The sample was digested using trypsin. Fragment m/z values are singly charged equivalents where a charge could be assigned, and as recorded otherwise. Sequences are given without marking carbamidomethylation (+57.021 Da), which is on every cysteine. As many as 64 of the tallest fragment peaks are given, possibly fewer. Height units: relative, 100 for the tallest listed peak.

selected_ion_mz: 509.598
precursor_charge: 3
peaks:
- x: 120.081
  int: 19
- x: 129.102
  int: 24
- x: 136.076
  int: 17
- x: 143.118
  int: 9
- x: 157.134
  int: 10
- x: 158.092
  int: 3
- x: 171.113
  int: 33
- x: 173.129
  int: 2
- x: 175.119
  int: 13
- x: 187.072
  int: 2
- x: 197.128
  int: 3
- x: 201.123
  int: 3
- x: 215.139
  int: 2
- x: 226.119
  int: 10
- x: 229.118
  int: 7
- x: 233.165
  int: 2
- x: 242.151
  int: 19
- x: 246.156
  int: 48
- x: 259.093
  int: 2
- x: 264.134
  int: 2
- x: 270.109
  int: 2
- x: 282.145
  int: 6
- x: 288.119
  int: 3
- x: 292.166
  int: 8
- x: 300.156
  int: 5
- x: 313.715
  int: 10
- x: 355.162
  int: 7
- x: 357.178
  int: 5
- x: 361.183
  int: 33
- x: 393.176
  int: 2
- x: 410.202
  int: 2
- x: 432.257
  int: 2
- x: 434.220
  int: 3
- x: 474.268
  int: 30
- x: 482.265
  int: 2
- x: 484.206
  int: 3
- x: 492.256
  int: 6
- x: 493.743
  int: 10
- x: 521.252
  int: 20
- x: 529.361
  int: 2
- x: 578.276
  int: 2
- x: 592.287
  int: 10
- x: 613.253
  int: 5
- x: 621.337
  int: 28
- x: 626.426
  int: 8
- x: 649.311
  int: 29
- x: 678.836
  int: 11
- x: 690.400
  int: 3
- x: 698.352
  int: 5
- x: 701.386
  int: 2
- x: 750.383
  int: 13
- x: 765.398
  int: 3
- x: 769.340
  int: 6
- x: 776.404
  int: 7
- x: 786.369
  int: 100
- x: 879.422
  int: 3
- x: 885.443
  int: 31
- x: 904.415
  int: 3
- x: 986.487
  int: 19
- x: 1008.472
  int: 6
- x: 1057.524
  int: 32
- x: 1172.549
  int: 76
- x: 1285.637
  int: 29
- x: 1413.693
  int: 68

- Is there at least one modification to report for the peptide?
  No modifications to list.

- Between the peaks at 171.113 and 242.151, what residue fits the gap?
  Gap: 71.038 | Match: alanine (A) | Residue mass: 71.037

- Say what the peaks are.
  143.118 -> a2 | 158.092 -> y1-17 | 171.113 -> b2 | 173.129 -> TV-28 internal | 175.119 -> y1 | 187.072 -> DA internal | 201.123 -> TV internal | 229.118 -> LD internal | 242.151 -> b3 | 270.109 -> DAT-18 internal | 288.119 -> DAT internal | 300.156 -> ALD internal | 357.178 -> GALD internal | 434.220 -> y4 | 493.743 -> y9^2 | 521.252 -> y5 | 649.311 -> y6 | 678.836 -> y13^2 | 698.352 -> y14-18^2 | 769.340 -> y7-17 | 786.369 -> y7 | 885.443 -> y8 | 986.487 -> y9 | 1057.524 -> y10 | 1172.549 -> y11 | 1285.637 -> y12 | 1413.693 -> y14

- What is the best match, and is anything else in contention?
  LGALDATVHQSMAGR - confident

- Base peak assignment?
  m/z 786.369: y7, the last 7 residues (HQSMAGR), charge 1+.

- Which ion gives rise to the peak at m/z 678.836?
  The peak at m/z 678.836 is y13^2: the last 13 residues (ALDATVHQSMAGR), charge 2+.